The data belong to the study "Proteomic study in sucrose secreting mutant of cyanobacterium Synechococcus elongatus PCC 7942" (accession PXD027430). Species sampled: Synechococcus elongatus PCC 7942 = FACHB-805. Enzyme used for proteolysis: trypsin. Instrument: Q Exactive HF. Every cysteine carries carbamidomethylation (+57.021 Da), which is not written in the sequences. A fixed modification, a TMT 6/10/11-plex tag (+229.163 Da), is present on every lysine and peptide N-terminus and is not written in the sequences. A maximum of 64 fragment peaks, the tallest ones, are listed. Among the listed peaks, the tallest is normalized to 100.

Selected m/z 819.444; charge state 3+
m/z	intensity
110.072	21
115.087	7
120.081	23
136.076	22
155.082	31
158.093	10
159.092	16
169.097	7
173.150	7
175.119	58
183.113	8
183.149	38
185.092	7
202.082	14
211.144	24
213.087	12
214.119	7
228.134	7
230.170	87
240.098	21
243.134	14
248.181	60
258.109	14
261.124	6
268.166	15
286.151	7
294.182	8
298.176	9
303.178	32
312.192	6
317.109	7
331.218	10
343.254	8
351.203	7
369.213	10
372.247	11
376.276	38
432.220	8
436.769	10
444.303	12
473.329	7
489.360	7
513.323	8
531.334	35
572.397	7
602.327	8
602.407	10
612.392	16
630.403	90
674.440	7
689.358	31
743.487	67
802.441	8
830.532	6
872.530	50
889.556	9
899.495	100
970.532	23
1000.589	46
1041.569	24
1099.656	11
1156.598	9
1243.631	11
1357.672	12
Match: TLSVLEQVNSDAAPISAVEQR [99%]
PTMs: only the fixed ones
Elemental formula: C102[13C]4H179N28[15N]O37
Observed mass: 2455.310 Da
Order not shown by the fragments: A17-V18
Identified fragments:
* 899.50 = y(8)
* 630.40 = b(4)
* 230.17 = tag ion
* 743.49 = b(5)
* 175.12 = y(1)
* 872.53 = b(6)
* 1000.59 = b(7)
* 183.15 = int. PI-CO
* 531.33 = b(3)
* 303.18 = y(2)
* 689.36 = y(6)
* 1041.57 = y(10)
* 211.14 = int. PI
* 970.53 = y(9)
* 240.10 = int. EQ-H2O
* 612.39 = b(4)-H2O
* 202.08 = int. NS
* 243.13 = int. LE
* 258.11 = int. EQ
* 444.30 = b(2)
* 1357.67 = y(13)
* 1243.63 = y(12)
* 1099.66 = b(8)
* 602.41 = a(4)
* 369.21 = int. APIS
* 331.22 = b(1)
* 158.09 = y(1)-NH3
* 298.18 = int. PIS
* 1156.60 = y(11)
* 432.22 = y(3)
* 802.44 = y(7)
* 602.33 = y(5)
* 513.32 = b(3)-H2O
* 214.12 = int. VN
* 286.15 = y(2)-NH3
* 317.11 = int. NSD
* 169.10 = int. AP
* 228.13 = int. QV